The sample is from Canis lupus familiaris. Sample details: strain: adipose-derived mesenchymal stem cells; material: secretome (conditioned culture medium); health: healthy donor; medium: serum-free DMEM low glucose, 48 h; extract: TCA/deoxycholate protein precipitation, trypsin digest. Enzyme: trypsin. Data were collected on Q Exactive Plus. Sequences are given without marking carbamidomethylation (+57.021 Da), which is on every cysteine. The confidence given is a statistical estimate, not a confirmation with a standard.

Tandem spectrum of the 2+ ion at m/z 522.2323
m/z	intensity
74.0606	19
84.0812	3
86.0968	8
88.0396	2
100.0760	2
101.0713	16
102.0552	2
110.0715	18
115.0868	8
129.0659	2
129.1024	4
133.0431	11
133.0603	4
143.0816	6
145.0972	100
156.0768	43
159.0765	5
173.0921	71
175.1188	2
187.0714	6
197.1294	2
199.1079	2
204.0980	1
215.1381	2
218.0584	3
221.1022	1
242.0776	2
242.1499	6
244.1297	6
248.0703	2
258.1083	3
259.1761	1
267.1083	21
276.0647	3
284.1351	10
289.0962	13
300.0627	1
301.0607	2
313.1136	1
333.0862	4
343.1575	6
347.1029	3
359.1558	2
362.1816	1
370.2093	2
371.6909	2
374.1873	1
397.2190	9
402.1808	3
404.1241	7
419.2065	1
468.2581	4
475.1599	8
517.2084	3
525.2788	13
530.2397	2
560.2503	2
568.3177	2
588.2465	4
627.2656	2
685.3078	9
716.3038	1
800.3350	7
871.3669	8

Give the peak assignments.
[(156.0768, "y1 +H"), (284.1351, "y2 +Q"), (397.2190, "y3 +L"), (468.2581, "y4 +A"), (525.2788, "y5 +G"), (685.3078, "y6 +C"), (343.1575, "y6(2+)"), (800.3350, "y7 +D"), (871.3669, "y8 +A"), (173.0921, "b2 +TA"), (244.1297, "b3 +A"), (359.1558, "b4 +D"), (267.1083, "y2-NH3"), (74.0606, "a1"), (145.0972, "a2"), (115.0868, "internal-AA-CO"), (129.0659, "internal-GA"), (143.0816, "internal-AA"), (159.0765, "internal-AD-CO"), (187.0714, "internal-AD"), (218.0584, "internal-CG"), (242.1499, "internal-LQ"), (248.0703, "internal-DC-CO"), (258.1083, "internal-AAD"), (276.0647, "internal-DC"), (289.0962, "internal-CGA"), (333.0862, "internal-DCG"), (347.1029, "internal-ADC"), (370.2093, "internal-GALQ"), (402.1808, "internal-CGAL"), (404.1241, "internal-ADCG"), (86.0968, "immonium L/I"), (88.0396, "immonium D"), (101.0713, "immonium Q"), (110.0715, "immonium H"), (133.0431, "immonium C(cam)")]

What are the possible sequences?
TAADCGALQH
Match confidence: secure
Other contenders: none